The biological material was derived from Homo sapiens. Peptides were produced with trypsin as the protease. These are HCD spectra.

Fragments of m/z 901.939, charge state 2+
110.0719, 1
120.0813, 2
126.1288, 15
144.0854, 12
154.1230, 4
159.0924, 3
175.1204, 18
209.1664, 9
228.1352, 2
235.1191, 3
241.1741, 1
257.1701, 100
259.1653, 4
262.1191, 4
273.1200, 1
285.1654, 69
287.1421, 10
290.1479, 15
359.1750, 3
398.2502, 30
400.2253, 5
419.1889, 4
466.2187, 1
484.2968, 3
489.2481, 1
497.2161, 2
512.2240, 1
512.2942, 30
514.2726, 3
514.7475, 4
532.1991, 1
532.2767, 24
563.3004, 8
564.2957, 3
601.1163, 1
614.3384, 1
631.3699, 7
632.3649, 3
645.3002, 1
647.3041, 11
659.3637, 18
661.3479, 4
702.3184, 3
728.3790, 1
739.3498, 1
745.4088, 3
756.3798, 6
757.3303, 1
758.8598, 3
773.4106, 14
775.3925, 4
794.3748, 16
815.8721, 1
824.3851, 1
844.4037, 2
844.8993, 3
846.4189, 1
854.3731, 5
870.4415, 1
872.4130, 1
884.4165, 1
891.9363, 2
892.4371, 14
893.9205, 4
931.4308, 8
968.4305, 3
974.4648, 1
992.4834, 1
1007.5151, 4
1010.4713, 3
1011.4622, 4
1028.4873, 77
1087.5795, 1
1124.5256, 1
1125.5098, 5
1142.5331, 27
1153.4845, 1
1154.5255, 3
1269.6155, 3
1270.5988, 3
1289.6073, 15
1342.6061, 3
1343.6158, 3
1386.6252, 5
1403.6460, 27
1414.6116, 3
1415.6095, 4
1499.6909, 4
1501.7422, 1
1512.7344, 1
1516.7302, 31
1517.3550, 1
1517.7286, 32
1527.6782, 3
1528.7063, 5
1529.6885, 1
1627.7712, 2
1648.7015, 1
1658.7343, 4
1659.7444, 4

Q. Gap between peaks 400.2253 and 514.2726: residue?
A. A difference of 114.0473 is observed; it matches asparagine (N), residue mass 114.0429.

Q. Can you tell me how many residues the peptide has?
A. Peptide length = 14 residues.

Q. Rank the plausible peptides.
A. [Acetyl]-IMINFNPHFDLEDR
Estimated confidence: confident, 99%
Competing matches: none found

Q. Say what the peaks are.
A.
- 110.0719: H immonium
- 120.0813: F immonium
- 175.1204: y1
- 228.1352: internal-IN
- 235.1191: internal-PH
- 262.1191: internal-NF
- 273.1200: y2-17
- 287.1421: b2
- 290.1479: y2
- 359.1750: internal-MIN
- 400.2253: b3
- 419.1889: y3
- 466.2187: y7^2+
- 489.2481: internal-INFN
- 497.2161: internal-PHFD
- 514.2726: b4
- 514.7475: y8^2+
- 532.2767: y4
- 645.3002: y10^2+
- 647.3041: y5
- 661.3479: b5
- 702.3184: y11^2+
- 739.3498: internal-PHFDLE
- 758.8598: y12^2+
- 775.3925: b6
- 794.3748: y6
- 815.8721: y13-17^2+
- 824.3851: y13^2+
- 931.4308: y7
- 992.4834: b8-17
- 1010.4713: y8-18
- 1011.4622: y8-17
- 1028.4873: y8
- 1124.5256: y9-18
- 1125.5098: y9-17
- 1142.5331: y9
- 1289.6073: y10
- 1386.6252: y11-17
- 1403.6460: y11
- 1499.6909: y12-17
- 1516.7302: y12
- 1517.7286: y12 isotope

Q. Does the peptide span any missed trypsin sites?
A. No missed sites.

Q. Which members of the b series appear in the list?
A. b2, b3, b4, b5 and b6.

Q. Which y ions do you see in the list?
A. y1, y2, y3, y4, y5, y6, y7, y8, y9, y10, y11, y12 and y13.

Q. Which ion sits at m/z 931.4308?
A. Identity of m/z 931.4308: y7 - the last 7 residues (HFDLEDR), charge 1+.